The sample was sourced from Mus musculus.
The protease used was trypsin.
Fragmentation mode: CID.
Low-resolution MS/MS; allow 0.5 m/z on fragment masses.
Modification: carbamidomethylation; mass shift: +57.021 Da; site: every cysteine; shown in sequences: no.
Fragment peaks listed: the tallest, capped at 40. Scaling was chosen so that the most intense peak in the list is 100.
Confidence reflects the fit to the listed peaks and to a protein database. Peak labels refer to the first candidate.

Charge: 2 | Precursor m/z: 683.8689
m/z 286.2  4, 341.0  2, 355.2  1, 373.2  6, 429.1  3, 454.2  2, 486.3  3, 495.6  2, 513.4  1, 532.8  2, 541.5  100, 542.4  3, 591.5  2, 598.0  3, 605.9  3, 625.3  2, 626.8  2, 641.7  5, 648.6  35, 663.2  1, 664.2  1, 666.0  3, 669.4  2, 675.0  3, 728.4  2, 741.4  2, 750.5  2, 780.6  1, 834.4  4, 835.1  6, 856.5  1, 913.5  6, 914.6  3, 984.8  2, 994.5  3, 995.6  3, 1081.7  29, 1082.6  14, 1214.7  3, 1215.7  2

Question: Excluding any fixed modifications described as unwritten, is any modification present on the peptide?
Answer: Yes. Mods: a heavy SILAC label on K13.

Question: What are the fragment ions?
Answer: [(286.2, "b3"), (373.2, "y3"), (486.3, "y4"), (541.5, "y10^2+"), (598.0, "y11^2+"), (675.0, "parent-H2O^2+"), (728.4, "y6"), (913.5, "y8"), (914.6, "y8 iso1"), (994.5, "b10"), (1081.7, "y10"), (1082.6, "y10 iso1"), (1214.7, "b12"), (1215.7, "b12 iso1")]

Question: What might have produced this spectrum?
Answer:
1. DGLPAGQELLGYK[Label:13C(6)], 0.99